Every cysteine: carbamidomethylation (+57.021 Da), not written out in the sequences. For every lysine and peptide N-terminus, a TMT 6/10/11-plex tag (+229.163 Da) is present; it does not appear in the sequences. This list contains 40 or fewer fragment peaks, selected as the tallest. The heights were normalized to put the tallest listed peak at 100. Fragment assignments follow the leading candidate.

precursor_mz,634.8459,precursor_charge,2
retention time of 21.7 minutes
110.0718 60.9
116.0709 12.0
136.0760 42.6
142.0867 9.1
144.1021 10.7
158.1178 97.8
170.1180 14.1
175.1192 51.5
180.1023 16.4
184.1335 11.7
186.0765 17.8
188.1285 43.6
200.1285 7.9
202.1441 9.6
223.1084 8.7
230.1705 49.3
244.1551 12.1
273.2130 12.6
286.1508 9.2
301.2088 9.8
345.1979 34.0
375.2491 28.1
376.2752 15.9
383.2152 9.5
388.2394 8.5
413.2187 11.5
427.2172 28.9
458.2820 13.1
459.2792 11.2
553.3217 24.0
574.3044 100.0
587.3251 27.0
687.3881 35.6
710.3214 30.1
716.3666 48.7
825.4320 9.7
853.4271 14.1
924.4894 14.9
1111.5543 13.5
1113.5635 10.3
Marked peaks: y1 at 175.1192 | y4 at 553.3217 | y7 at 924.4894 | b1 at 345.1979 | b2 at 458.2820 | b3 at 587.3251 | b4 at 716.3666 | b5 at 853.4271 | b5^2 at 427.2172 | y2-NH3 at 286.1508 | a5 at 825.4320 | immonium H at 110.0718 | tag ion at 230.1705
Possible peptides:
* DIEEHLQR, 0.99
Elemental formula: C51[13C]4H90N15[15N]O18
Mass error: +3.9 ppm
Explained intensity: 39%
Bonds covered: 6 of 7
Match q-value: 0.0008
From protein: E3 ubiquitin-protein ligase CHIP (Stub1, Q9WUD1)
Residues: 257-264
Taxon: Mus musculus
Measured neutral mass: 1267.677 Da
Residues whose order the peaks leave open: L6-Q7

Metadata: The material is from Mus musculus. The sample: strain: C57BL/6 background; material: tibialis anterior muscle; health: mixed: healthy and Duchenne muscular dystrophy models; time: 80 weeks of age; multiplexed genotypes: wild type, mdx, mdx52 (3 mice each); fraction: IEF fraction 54. Digest: trypsin. Tandem mass spectra were obtained on Q Exactive by means of HCD fragmentation.